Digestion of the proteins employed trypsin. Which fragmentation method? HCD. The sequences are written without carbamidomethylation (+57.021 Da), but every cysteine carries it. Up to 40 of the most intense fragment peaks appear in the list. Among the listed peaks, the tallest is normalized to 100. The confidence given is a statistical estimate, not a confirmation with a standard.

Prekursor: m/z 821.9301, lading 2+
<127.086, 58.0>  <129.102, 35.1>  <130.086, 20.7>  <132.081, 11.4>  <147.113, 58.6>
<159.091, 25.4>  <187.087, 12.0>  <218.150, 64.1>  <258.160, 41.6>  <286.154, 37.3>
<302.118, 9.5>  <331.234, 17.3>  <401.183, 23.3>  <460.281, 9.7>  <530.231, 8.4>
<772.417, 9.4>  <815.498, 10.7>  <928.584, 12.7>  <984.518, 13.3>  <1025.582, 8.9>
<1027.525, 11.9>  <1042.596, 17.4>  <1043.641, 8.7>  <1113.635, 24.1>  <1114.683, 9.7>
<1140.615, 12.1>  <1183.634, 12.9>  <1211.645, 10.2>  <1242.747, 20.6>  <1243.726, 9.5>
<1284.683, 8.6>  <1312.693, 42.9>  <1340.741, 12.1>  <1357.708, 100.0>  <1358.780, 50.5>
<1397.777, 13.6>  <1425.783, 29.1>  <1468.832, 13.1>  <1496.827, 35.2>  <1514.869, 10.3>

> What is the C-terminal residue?
Lysine, symbol K.

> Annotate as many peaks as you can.
147.113 -> y1 +K; 218.150 -> y2 +A; 331.234 -> y3 +L; 460.281 -> y4 +E; 1042.596 -> y9; 1113.635 -> y10 +A; 1357.708 -> y12 +DE; 286.154 -> b2 +VW; 401.183 -> b3 +D; 530.231 -> b4 +E; 129.102 -> y1-H2O; 130.086 -> y1-NH3; 1025.582 -> y9-NH3; 258.160 -> a2; 159.091 -> W immonium

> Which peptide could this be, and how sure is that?
VWDEANLRAQELAK - 99%

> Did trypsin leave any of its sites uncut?
1: after R8.

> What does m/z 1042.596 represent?
Peak m/z 1042.596 -> y9: the last 9 residues (NLRAQELAK), charge 1+.

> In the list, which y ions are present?
y1, y2, y3, y4, y9, y10 and y12.

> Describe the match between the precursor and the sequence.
-1.1 ppm, based on a calculated m/z of 821.9310.